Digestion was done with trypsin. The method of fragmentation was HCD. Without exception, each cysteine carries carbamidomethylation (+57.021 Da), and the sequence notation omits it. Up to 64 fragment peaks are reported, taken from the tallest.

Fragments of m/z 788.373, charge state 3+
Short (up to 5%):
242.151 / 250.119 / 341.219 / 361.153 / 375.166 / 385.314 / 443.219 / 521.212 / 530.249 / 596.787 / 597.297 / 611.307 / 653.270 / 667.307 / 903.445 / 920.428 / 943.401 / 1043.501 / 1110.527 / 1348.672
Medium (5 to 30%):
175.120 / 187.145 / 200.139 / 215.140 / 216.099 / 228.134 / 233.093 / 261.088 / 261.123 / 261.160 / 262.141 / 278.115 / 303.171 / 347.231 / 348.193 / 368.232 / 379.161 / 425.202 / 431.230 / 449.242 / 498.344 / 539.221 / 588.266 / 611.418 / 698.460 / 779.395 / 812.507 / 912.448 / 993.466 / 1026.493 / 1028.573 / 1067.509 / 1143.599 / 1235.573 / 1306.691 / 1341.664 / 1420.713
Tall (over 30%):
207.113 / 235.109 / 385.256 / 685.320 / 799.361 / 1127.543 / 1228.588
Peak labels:
- 175.120: y(1)
- 385.256: y(3)
- 498.344: y(4)
- 611.418: y(5)
- 698.460: y(6)
- 812.507: y(7)
- 1028.573: y(9)
- 1143.599: y(10)
- 1420.713: y(12)
- 779.395: y(13)++
- 1043.501: y(17)++
- 278.115: b(2)
- 379.161: b(3)
- 943.401: b(7)
- 368.232: y(3)-NH3
- 341.219: y(6)-NH3++
- 261.088: b(2)-NH3
- 361.153: b(3)-H2O
- 250.119: a(2)
Putative IDs:
* YNTYYTHNYDDTNSLIPIR (confidence 99%)
Elemental formula: C106H151N27O35
Backbone bonds with an ion: 12 of 18
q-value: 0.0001
Observed mass: 2362.097 Da
Order not fixed by the main ion series: Y1-N2, Y4-T6, N8-Y9, D11-T12, P17-I18